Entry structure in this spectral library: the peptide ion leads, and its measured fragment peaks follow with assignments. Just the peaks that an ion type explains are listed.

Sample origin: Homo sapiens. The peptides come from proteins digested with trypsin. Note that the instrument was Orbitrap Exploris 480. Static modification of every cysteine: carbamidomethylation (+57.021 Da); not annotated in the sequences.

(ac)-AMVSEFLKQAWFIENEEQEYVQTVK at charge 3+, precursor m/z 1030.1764
101.071 12 imm. Q
102.055 9 imm. E
104.053 40 imm. M
120.081 87 imm. F
129.103 27 y1-H2O
130.086 18 y1-NH3
136.076 18 imm. Y
147.113 38 y1
159.092 100 imm. W
233.166 13 internal-FL-CO
243.135 7 internal-IE
244.094 15 internal-EN
245.097 29 b2
246.182 15 y2
258.107 7 internal-EQ
261.162 8 internal-FL
344.165 35 b3
347.230 37 y3
373.136 11 internal-ENE
413.186 10 b4-H2O
431.197 10 b4
457.280 9 y4-H2O
458.267 11 y4-NH3
475.291 47 y4
538.779 12 b9^2
542.230 26 b5-H2O
560.241 16 b5
574.358 24 y5
667.338 28 b11^2
707.312 38 b6
737.424 35 y6
740.873 14 b12^2
820.395 28 b7
866.466 32 y7
977.504 11 y8-NH3
983.486 14 b16^2
994.530 34 y8
1076.553 19 b9
1106.547 7 y9-NH3
1123.571 41 y9
1147.588 72 b10
1252.621 17 y10
1333.666 26 b11
1349.636 9 y11-NH3
1366.655 29 y11
1478.678 11 y12-NH3
1480.734 15 b12
1495.700 23 y12
1593.819 10 b13
1608.780 7 y13
Reliability: very strong, 99%

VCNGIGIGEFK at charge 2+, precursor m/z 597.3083
120.081 23 imm. F
129.102 17 y1-H2O
130.087 7 y1-NH3
133.043 7 imm. C(cam)
147.113 16 y1
228.135 6 internal-GIG
232.112 19 a2
260.107 48 b2
294.182 19 y2
332.103 8 internal-CNG
431.171 10 b4
480.246 25 y4
539.258 10 y10-NH3^2
547.769 27 y10^2
588.794 9 prec-NH3^2
593.332 7 y5
650.352 69 y6
763.436 13 y7
820.457 42 y8
917.475 13 y9-NH3
934.501 100 y9
1077.511 12 y10-NH3
1094.531 20 y10
Reliability: very strong, 99%